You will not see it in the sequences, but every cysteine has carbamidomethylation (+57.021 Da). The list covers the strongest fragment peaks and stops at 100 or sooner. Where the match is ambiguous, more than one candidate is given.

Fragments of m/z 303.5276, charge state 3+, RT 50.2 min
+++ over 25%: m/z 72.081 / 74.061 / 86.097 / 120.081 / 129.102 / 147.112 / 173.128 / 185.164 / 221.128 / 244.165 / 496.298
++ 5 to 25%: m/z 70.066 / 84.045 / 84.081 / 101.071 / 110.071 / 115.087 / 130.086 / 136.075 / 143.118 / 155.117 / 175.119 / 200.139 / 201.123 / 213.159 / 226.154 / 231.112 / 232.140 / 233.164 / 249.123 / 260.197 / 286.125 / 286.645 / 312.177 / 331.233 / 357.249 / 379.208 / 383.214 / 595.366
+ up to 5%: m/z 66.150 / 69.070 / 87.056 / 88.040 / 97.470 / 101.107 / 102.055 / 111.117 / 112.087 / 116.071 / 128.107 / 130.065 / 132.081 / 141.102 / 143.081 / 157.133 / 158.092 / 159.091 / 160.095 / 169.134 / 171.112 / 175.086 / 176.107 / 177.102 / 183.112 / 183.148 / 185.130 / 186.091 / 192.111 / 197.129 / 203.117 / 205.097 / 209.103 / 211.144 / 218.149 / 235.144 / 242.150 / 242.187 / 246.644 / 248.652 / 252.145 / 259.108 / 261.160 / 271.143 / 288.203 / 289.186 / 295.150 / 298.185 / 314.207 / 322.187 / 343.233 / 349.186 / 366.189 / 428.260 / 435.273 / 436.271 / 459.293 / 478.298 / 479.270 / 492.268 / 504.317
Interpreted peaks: 72.08 (imm V); 74.06 (a1); 86.10 (imm L/I); 110.07 (imm H); 112.09 (imm R-NH3); 158.09 (y1-NH3); 173.13 (a2); 175.12 (y1); 183.11 (b2-H2O); 192.11 (y3++); 201.12 (b2); 248.65 (y4++); 295.15 (y2-NH3); 298.19 (y5++); 312.18 (y2); 314.21 (b3); 322.19 (int IAH); 366.19 (y3-NH3); 383.21 (y3); 479.27 (y4-NH3); 496.30 (y4); 595.37 (y5)
Potential peptides: {"TVLVIAHR": 0.99}
Modified residues: none; Elemental formula: C41H73N13O10; Monoisotopic mass: 907.5603 Da; Precursor mass error: +0.7 ppm; Matched intensity: 37%; Bonds covered: 6 of 7; Protein: Mitochondrial potassium channel ATP-binding subunit (Abcb8, Q9CXJ4); Order not shown by the fragments: T1-V2

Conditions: The sample was obtained from Mus musculus. Proteins were subjected to digestion with trypsin. The measurements used Q Exactive Plus as the mass spectrometer and HCD for fragmentation.